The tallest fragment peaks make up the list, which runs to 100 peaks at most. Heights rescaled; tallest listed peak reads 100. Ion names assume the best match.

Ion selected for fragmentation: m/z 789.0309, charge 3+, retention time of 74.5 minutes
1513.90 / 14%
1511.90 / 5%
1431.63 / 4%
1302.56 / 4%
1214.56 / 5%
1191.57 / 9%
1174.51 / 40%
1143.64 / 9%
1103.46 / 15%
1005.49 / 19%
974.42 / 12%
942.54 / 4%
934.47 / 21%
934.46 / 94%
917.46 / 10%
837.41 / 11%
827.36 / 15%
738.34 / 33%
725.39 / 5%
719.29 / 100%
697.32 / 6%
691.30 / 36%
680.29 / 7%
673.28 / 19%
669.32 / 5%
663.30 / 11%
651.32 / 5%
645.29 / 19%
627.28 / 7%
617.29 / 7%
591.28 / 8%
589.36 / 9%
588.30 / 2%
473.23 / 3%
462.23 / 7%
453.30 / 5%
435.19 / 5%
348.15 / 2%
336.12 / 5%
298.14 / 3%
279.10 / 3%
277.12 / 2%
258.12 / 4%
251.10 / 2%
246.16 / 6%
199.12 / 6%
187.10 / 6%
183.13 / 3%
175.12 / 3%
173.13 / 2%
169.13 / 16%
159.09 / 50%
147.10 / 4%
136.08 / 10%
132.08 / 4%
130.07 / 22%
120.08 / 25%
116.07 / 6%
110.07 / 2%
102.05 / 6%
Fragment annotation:
imm(E)	102.05
imm(F)	120.08
imm(Y)	136.08
imm(W)	159.09
y1	175.12
y2	246.16
int(DY-CO)	251.10
int(AW)	258.12
int(FE)	277.12
int(DY)	279.10
int(FEA)	348.15
y4	462.23
y5	591.28
b6	680.29
y6	738.34
b7	827.36
y7	837.41
y8	934.46
b8	974.42
y9	1005.49
b9	1103.46
b10	1174.51
y10	1191.57
b12	1431.63
Top candidate: KGTDYDFFEAWAPVFESEAR (99%)
Modifications: none
Elemental formula: C110H149N25O34
Calculated monoisotopic mass: 2364.0699 Da
Explained intensity: 49%
Order not fixed by the main ion series: K1-D6, S17-E18

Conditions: The proteins underwent trypsin digestion.